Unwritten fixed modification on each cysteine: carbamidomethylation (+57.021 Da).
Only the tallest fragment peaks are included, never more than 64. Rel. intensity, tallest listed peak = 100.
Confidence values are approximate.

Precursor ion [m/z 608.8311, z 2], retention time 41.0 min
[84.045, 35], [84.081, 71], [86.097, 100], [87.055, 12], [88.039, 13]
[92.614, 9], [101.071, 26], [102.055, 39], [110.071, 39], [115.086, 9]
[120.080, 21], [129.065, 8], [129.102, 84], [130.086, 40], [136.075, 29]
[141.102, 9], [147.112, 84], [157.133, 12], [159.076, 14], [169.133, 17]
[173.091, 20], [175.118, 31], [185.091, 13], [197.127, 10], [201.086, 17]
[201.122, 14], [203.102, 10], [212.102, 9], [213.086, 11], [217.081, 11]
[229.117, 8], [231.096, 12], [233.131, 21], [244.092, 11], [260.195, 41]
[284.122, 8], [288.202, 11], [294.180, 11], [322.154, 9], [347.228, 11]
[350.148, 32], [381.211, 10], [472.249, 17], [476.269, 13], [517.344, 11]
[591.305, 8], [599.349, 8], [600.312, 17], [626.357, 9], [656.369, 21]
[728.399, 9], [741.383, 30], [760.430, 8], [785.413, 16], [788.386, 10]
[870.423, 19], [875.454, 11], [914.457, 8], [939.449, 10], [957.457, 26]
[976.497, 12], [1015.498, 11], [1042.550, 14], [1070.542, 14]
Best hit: NREILDESLK [almost certain]
Modifications: none; Formula: C51H89N15O19; Theoretical neutral mass: 1215.6459 Da; Backbone bonds with an ion: 5 of 9; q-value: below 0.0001; Protein: Programmed cell death 6-interacting protein (pdcd6ip, A0A671U1Q6); Measured neutral mass: 1215.648 Da
What each peak is: 84.045 (imm(E-H2O)); 84.081 (imm(K-NH3)); 86.097 (imm(L/I)); 87.055 (a1); 88.039 (imm(D)); 102.055 (imm(E)); 129.102 (y1-H2O); 130.086 (y1-NH3); 147.112 (y1); 260.195 (y2); 347.228 (y3); 476.269 (y4); 600.312 (precursor-NH3++); 626.357 (b5); 741.383 (b6); 870.423 (b7); 939.449 (b8-H2O); 957.457 (b8); 1042.550 (a9); 1070.542 (b9)

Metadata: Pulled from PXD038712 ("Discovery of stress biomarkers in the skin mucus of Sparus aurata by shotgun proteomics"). The analysed material came from Sparus aurata. Recorded for this sample: material: skin mucus; treatment: hypoxia. The protease used was trypsin. Acquisition was done on Q Exactive.